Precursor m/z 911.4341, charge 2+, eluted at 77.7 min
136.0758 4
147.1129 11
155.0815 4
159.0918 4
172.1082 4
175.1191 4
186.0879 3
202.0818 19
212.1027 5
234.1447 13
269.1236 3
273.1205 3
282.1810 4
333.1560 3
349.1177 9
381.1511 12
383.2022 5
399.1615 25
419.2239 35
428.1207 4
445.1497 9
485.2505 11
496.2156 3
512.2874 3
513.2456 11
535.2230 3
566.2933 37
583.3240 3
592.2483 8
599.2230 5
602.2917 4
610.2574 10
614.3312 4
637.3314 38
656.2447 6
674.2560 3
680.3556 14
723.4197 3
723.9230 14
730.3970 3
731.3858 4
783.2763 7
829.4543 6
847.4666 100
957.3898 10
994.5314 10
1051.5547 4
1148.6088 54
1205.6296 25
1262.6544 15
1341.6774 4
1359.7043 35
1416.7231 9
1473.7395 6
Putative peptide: SGGM(ox)GGPGGPGFPLAFGQSK
How sure: 0.99
Other candidates: none
Modified residues: oxidation on M4; Precursor error: +1.1 ppm; Explained intensity: 85%; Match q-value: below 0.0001; Species: Cajanus cajan; Neutral mass: 1820.854 Da; Order taken from the database: S1-G3, P13-L14, G17-Q18
Fragment matches:
- y1, 147.1129
- int. GP, 155.0815
- int. GQ, 186.0879
- b3, 202.0818
- int. GGP, 212.1027
- y2, 234.1447
- int. GGPG, 269.1236
- int. GQS, 273.1205
- int. PLA, 282.1810
- int. FGQ, 333.1560
- b4, 349.1177
- b6-CH4SO, 399.1615
- y4, 419.2239
- b6-H2O, 445.1497
- b7-CH4SO, 496.2156
- int. PGFPL, 512.2874
- int. PGGPGF, 513.2456
- y5, 566.2933
- int. PGFPLA, 583.3240
- b8-H2O, 599.2230
- b9-CH4SO, 610.2574
- int. PLAFGQ, 614.3312
- y6, 637.3314
- b9-H2O, 656.2447
- b9, 674.2560
- y14^2+, 680.3556
- y8-H2O, 829.4543
- y8, 847.4666
- b12-H2O, 957.3898
- y9, 994.5314
- y10, 1051.5547
- y11, 1148.6088
- y12, 1205.6296
- y13, 1262.6544
- y14, 1359.7043
- y15, 1416.7231
- y16, 1473.7395

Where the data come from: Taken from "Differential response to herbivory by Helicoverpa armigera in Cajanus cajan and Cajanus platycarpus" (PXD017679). Source organism: Cajanus cajan. Recorded for this sample: material: leaf. Cleaved with trypsin. The instrument used was Q Exactive HF.